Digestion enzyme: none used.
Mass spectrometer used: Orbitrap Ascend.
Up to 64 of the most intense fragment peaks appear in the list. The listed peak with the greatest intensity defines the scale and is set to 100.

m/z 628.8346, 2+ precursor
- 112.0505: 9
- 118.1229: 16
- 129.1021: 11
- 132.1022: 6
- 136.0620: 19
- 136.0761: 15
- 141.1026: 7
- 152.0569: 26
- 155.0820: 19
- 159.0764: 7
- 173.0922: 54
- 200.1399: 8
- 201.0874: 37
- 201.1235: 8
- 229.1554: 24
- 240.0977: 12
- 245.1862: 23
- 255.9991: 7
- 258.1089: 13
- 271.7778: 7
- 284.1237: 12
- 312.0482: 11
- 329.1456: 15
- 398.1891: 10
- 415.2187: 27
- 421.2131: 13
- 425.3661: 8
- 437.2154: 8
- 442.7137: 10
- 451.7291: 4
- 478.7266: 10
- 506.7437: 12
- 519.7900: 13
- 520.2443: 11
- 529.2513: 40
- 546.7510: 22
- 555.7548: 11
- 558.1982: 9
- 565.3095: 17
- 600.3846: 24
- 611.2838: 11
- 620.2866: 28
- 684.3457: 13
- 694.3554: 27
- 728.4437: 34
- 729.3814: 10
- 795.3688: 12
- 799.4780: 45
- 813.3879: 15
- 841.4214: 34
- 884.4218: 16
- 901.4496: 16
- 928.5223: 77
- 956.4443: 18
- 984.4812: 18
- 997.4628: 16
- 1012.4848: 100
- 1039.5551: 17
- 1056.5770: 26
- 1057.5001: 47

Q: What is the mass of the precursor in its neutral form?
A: The value is 1255.655 Da, the product of (m/z − 1.00728) and 2.

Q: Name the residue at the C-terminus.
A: The residue is leucine or isoleucine (L/I).

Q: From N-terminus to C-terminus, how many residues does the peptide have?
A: 11 residues long.

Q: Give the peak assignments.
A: 132.1022 y1 +L | 245.1862 y2 +L | 600.3846 y5 +RAQ | 728.4437 y6 +Q | 799.4780 y7 +A | 928.5223 y8 +E | 1056.5770 y9 +Q | 201.0874 b2 +AE | 329.1456 b3 +Q | 813.3879 b7 | 884.4218 b8 +A | 442.7137 b8++ | 1012.4848 b9 +Q | 506.7437 b9++ | 1039.5551 y9-NH3 | 519.7900 y9-H2O++ | 795.3688 b7-H2O | 398.1891 b7-H2O++ | 173.0922 a2 | 984.4812 a9 | 240.0977 int EQ-H2O | 258.1089 int EQ

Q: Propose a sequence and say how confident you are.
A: AEQEAQRAQLL (secure)

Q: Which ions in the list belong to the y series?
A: y1, y2, y5, y6, y7, y8 and y9.